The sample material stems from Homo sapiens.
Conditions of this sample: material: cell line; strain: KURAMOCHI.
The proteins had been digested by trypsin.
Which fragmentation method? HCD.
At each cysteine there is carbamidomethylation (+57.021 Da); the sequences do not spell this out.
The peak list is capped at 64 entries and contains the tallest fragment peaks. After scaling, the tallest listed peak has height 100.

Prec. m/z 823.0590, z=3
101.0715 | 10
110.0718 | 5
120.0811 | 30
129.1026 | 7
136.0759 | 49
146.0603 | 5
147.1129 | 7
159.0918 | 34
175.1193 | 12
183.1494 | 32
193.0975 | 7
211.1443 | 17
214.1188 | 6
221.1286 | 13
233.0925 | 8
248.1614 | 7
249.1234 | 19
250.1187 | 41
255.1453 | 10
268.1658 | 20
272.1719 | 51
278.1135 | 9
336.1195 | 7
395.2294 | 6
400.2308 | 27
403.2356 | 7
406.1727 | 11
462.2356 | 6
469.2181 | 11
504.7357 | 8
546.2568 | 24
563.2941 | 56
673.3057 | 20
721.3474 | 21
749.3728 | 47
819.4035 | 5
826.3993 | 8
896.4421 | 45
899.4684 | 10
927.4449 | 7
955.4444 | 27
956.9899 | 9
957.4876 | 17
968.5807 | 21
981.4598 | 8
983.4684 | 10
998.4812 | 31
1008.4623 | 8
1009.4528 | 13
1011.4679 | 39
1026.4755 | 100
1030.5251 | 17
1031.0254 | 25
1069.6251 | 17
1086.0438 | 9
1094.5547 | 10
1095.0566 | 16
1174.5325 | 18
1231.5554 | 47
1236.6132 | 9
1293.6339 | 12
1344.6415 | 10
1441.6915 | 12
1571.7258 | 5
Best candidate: (+43.01)-GTWERPGGAAPLGYDFWYQPR
How sure: confident
Competing matches: n/a
Formula: C115H155N31O31
Error: +1.9 ppm
Share of listed intensity explained: 71%
Source protein: Methanethiol oxidase (SELENBP1, Q13228)
Protein positions: 175-195
Observed mass: 2466.155 Da
Order taken from the database: G1-R5, P6-A9
Fragment assignments:
* 101.0715 = immonium Q
* 120.0811 = immonium F
* 136.0759 = immonium Y
* 159.0918 = immonium W
* 175.1193 = y1
* 183.1494 = int. PL-CO
* 211.1443 = int. PL
* 255.1453 = y2-NH3
* 268.1658 = int. PLG
* 272.1719 = y2
* 336.1195 = int. GYD
* 400.2308 = y3
* 469.2181 = b9-H2O^2
* 504.7357 = b10-H2O^2
* 546.2568 = int. PLGYD
* 563.2941 = y4
* 673.3057 = b5
* 721.3474 = y11^2
* 749.3728 = y5
* 896.4421 = y6
* 927.4449 = a9
* 955.4444 = b9
* 998.4812 = a10
* 1008.4623 = b10-H2O
* 1009.4528 = b10-NH3
* 1011.4679 = y7
* 1026.4755 = b10
* 1174.5325 = y8
* 1231.5554 = y9
* 1236.6132 = b12
* 1293.6339 = b13
* 1344.6415 = y10
* 1441.6915 = y11
* 1571.7258 = b15